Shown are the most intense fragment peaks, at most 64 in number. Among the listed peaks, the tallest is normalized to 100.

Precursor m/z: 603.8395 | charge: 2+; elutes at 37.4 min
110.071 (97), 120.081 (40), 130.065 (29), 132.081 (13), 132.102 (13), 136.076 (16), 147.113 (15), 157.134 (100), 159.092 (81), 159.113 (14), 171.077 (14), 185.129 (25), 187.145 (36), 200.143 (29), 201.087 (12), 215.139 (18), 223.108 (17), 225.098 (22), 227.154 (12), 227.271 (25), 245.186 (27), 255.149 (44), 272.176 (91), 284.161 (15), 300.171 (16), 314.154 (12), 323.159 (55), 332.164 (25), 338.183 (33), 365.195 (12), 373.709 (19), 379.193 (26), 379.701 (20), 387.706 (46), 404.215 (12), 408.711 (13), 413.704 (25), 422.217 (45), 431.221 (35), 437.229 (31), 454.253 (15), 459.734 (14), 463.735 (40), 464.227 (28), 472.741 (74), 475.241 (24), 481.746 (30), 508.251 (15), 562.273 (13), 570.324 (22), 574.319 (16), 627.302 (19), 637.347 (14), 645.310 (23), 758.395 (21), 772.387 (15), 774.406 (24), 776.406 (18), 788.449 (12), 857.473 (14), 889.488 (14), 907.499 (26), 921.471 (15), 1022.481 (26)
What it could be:
  WLHSLHSTLL: 0.90
PTMs: none
Elemental formula: C57H87N15O14
Calculated monoisotopic mass: 1205.6557 Da
Precursor error: +7.2 ppm
Cleavages seen: 7 of 9
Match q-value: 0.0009
Observed mass: 1205.664 Da
Cleavage: one end was not made by the enzyme
Residues the ladder does not order: W1-L2, S4-L5
Labelled peaks: 132.102 (y1); 245.186 (y2); 570.324 (y5); 907.499 (y8); 454.253 (y8^2); 300.171 (b2); 437.229 (b3); 637.347 (b5); 774.406 (b6); 387.706 (b6^2); 431.221 (b7^2); 481.746 (b8^2); 889.488 (y8-18); 422.217 (b7-18^2); 472.741 (b8-18^2); 272.176 (a2); 338.183 (int LHS); 475.241 (int HSLH); 110.071 (immonium H); 159.092 (immonium W)

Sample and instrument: Protease used: trypsin. Precursors were fragmented using HCD.